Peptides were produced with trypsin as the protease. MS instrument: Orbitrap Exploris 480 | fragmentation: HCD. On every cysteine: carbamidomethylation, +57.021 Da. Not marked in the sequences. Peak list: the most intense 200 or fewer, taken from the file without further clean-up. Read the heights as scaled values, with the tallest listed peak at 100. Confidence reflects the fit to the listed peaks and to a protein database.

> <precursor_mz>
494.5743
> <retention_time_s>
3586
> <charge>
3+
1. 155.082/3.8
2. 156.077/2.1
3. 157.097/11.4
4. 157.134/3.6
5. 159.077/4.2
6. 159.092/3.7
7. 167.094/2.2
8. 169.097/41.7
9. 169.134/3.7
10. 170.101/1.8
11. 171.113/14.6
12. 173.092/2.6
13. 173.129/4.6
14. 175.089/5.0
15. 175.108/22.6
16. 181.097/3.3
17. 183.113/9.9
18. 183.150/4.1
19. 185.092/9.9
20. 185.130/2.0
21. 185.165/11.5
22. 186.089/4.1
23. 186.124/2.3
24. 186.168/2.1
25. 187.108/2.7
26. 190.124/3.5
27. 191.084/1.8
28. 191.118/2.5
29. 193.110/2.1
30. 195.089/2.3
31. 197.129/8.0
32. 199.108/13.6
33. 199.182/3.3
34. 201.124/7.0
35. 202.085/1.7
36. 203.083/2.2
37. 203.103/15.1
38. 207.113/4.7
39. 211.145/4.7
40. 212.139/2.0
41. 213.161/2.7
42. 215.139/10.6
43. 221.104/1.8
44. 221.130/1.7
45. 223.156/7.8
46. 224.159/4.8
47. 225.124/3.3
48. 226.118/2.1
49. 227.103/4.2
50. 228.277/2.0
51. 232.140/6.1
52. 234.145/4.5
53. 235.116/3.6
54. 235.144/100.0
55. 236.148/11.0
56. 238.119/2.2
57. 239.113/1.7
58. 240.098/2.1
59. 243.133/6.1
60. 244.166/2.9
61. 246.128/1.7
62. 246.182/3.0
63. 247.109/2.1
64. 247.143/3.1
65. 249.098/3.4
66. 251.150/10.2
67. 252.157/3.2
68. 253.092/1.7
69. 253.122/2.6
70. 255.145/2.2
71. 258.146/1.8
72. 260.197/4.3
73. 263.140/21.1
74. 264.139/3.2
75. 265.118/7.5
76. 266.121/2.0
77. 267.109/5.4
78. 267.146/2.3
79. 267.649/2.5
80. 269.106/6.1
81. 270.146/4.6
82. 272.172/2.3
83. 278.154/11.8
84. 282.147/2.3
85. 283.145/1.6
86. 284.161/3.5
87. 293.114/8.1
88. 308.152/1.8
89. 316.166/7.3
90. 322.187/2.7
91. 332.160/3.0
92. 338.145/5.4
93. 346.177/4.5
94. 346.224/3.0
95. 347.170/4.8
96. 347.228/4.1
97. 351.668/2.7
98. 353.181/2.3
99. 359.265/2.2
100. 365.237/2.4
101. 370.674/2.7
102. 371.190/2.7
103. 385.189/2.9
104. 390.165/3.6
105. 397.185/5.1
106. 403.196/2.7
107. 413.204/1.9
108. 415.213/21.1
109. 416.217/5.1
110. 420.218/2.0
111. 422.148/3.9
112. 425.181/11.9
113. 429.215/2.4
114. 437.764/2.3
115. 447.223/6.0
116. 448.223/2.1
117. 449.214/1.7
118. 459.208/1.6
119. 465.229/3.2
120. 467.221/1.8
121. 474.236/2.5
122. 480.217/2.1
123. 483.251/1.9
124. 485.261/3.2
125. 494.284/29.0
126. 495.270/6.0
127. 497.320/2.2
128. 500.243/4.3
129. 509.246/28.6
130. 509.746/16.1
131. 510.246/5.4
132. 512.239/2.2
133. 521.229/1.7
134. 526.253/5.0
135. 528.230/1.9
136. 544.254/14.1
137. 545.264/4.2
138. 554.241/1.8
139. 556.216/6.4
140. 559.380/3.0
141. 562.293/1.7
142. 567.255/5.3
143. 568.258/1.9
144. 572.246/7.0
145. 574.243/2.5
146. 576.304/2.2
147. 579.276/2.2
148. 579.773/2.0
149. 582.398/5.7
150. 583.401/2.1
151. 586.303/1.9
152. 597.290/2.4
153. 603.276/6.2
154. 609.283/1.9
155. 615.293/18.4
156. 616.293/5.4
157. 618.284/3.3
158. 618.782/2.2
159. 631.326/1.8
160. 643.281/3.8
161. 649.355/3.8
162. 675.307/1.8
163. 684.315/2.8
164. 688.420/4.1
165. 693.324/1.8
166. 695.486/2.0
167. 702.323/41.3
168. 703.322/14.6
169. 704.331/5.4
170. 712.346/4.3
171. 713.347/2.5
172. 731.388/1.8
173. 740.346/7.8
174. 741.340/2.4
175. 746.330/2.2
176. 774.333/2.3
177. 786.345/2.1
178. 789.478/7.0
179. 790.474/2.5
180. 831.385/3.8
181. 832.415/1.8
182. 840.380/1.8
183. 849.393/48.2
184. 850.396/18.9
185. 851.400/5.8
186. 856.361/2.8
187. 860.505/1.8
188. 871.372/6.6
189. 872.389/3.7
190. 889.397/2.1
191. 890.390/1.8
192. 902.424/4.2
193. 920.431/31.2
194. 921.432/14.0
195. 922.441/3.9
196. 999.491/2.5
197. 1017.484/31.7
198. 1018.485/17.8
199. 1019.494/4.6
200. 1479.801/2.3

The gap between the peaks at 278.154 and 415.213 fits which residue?
The match is histidine (H): gap 137.059, residue mass 137.059.

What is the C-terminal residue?
That is lysine (K).

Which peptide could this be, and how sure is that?
YVTTPAFSAEHMK, 0.99

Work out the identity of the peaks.
  159.077 int SA
  169.097 int PA
  170.101 int PA isotope
  171.113 int TP-CO
  173.129 int VT-CO
  175.108 int TT-CO
  181.097 int TP-H2O
  183.113 int VT-H2O
  185.092 int TT-H2O
  199.108 int TP
  201.124 int VT
  203.103 int TT
  235.144 a2
  236.148 a2 isotope
  239.113 int EH-CO
  249.098 int EH-H2O
  263.140 b2
  267.109 int EH
  269.106 int HM
  270.146 int TPA
  278.154 y2
  308.152 y5^2
  316.166 int PAF
  338.145 int AEH
  346.177 b3-H2O
  351.668 y6^2
  371.190 int TTPA
  403.196 int PAFS
  415.213 y3
  416.217 y3 isotope
  425.181 int SAEH
  447.223 b4-H2O
  448.223 b4-H2O isotope
  474.236 int PAFSA
  500.243 y9-H2O^2
  509.246 y9^2
  509.746 y9^2 isotope
  510.246 y9^2 2nd isotope
  544.254 y4
  562.293 b5
  603.276 int PAFSAE
  615.293 y5
  616.293 y5 isotope
  684.315 y6-H2O
  702.323 y6
  703.322 y6 isotope
  704.331 y6 2nd isotope
  831.385 y7-H2O
  849.393 y7
  850.396 y7 isotope
  851.400 y7 2nd isotope
  902.424 y8-H2O
  920.431 y8
  921.432 y8 isotope
  922.441 y8 2nd isotope
  1017.484 y9
  1018.485 y9 isotope
  1019.494 y9 2nd isotope

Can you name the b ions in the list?
b2 and b5.

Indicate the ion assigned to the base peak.
Ion a2 is the peak at m/z 235.144: the first 2 residues (YV), charge 1+, minus CO.